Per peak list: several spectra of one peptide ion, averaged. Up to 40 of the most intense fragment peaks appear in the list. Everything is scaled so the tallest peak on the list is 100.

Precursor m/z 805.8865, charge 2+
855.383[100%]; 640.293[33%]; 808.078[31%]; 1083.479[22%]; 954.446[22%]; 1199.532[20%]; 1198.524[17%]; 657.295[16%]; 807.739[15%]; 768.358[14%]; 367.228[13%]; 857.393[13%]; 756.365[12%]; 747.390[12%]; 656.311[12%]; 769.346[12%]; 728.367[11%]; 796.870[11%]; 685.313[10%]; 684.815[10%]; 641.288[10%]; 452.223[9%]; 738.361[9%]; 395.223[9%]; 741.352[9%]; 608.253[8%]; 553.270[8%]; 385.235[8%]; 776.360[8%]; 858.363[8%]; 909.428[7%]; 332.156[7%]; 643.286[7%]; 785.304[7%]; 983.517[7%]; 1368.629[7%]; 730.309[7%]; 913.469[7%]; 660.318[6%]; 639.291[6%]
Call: EIGIDEVSQSTNYR, 0.99
Monoisotopic mass: 1609.7584 Da
Backbone bonds with an ion: 11 of 13
Species: Zea mays
Peak annotations: {"y3": 452.223, "y4": 553.270, "y5": 640.293, "y6": 768.358, "y7": 855.383, "y8": 954.446, "y9": 1083.479, "y10": 1198.524, "y11^2": 656.311, "y12": 1368.629, "y12^2": 684.815, "y13^2": 741.352, "b6": 657.295, "b7": 756.365, "b4-H2O": 395.223, "b6-H2O": 639.291, "b7-H2O": 738.361, "a7": 728.367, "prec-H2O^2": 796.870, "y5 isotope": 641.288, "y12^2 isotope": 685.313, "y10 isotope": 1199.532}

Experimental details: The sample derives from Zea mays. How were the ions fragmented? By CID.